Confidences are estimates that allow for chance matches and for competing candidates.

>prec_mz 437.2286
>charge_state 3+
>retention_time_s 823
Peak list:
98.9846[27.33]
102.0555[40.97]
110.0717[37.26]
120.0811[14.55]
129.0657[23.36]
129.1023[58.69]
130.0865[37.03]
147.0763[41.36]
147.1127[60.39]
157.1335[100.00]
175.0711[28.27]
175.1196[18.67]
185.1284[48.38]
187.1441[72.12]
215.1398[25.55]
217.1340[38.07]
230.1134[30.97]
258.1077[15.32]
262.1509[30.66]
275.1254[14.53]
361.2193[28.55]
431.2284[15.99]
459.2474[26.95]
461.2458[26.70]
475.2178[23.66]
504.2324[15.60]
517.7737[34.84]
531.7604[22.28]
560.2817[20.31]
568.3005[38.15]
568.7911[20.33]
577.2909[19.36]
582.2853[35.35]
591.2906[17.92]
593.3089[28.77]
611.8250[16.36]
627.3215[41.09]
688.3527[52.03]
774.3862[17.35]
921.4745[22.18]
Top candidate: SSTINTIM(+15.99)GNKK (0.90)
Modified residues: oxidation on M8; Elemental formula: C53H96N16O20S; Precursor error: -5.2 ppm; Backbone bonds with an ion: 5 of 11; Protein's organism: Homo sapiens; Order not shown by the fragments: T3-I4, N5-I7, M8-K11
Fragment ions: 147.1127 (y_1); 129.1023 (y_1-H2O); 147.0763 (a_2); 568.3005 (y_10^2); 130.0865 (y_1-NH3); 582.2853 (b_11^2); 593.3089 (y_5); 175.0711 (b_2); 461.2458 (y_8^2); 921.4745 (y_8); 611.8250 (y_11^2); 431.2284 (prec-H2O^3); 258.1077 (b_3-H2O)

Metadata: Sample source (organism): Homo sapiens. Digestion was done with trypsin. How were the ions fragmented? By HCD.